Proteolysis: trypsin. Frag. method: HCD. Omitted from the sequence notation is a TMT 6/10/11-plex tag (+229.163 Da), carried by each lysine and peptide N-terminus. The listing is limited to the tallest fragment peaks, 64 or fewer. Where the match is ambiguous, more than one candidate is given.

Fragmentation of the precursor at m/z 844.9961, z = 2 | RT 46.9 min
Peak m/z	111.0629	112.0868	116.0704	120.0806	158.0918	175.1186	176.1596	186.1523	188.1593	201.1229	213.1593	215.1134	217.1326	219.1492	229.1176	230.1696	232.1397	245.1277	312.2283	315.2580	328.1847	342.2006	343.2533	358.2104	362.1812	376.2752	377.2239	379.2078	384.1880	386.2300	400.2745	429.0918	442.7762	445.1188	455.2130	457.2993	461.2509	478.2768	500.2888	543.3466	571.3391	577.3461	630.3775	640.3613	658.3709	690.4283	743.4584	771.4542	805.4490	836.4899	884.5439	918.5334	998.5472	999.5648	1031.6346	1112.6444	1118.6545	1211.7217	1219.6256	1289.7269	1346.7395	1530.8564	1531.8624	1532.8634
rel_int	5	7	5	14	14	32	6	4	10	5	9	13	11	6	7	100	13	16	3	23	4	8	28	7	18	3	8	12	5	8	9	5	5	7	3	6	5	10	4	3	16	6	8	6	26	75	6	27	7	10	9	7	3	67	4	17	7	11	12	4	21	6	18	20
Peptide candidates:
- LGGNSLLDLVVFGR	good
Modifications: only the fixed ones | Formula: C74[13C]4H130N19[15N]O21 | Error: -2.8 ppm | Intensity explained: 79% | Bond coverage: 13 of 13 | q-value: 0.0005 | Order not fixed by the main ion series: none
Fragment matches:
175.1186 y1 +R
232.1397 y2 +G
379.2078 y3 +F
478.2768 y4 +V
577.3461 y5 +V
690.4283 y6 +L
805.4490 y7 +D
918.5334 y8 +L
1118.6545 y10 +SL
1289.7269 y12 +GN
1346.7395 y13 +G
343.2533 b1 +L
400.2745 b2 +G
457.2993 b3 +G
571.3391 b4 +N
658.3709 b5 +S
771.4542 b6 +L
884.5439 b7 +L
999.5648 b8 +D
1112.6444 b9 +L
1211.7217 b10 +V
158.0918 y1-NH3
215.1134 y2-NH3
362.1812 y3-NH3
461.2509 y4-NH3
640.3613 b5-H2O
315.2580 a1
543.3466 a4
630.3775 a5
743.4584 a6
836.4899 p-NH3 2+
201.1229 int SL
213.1593 int LV
229.1176 int LD
312.2283 int LVV
328.1847 int DLV
342.2006 int LLD
112.0868 R-NH3 immonium
120.0806 F immonium
230.1696 whole tag